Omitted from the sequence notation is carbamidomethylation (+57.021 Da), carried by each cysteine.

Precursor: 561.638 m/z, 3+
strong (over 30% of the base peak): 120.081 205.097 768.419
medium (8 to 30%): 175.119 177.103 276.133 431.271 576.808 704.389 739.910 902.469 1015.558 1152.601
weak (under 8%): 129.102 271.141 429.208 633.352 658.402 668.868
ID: FGAAAIHIEDQVGAKR
Probability correct: 99%
Alternatives: nothing close
Modified residues: none
Chemical formula: C74H119N23O22
Calculated mass: 1681.8900 Da
Matched intensity: 98%
Bond coverage: 11 of 15
Ion assignments: Imm-F at 120.08 | y1+ at 175.12 | a2+ at 177.10 | b2+ at 205.10 | int(GAAA) at 271.14 | b3+ at 276.13 | y4+ at 431.27 | y10++ at 576.81 | y11++ at 633.35 | y6+ at 658.40 | y12++ at 668.87 | y13++ at 704.39 | y14++ at 739.91 | y15++ at 768.42 | y8+ at 902.47 | y9+ at 1015.56 | y10+ at 1152.60

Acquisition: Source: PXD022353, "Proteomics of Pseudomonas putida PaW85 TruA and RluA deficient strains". The sample comes from Pseudomonas putida KT2440. Sample conditions: strain: PaW85 (KT2440 isogenic); material: whole cells; genotype: wild type; medium: M9 glucose + casamino acids; time: mid-log phase. Protease for the digest: trypsin. Mass spectrometer used: LTQ Orbitrap XL.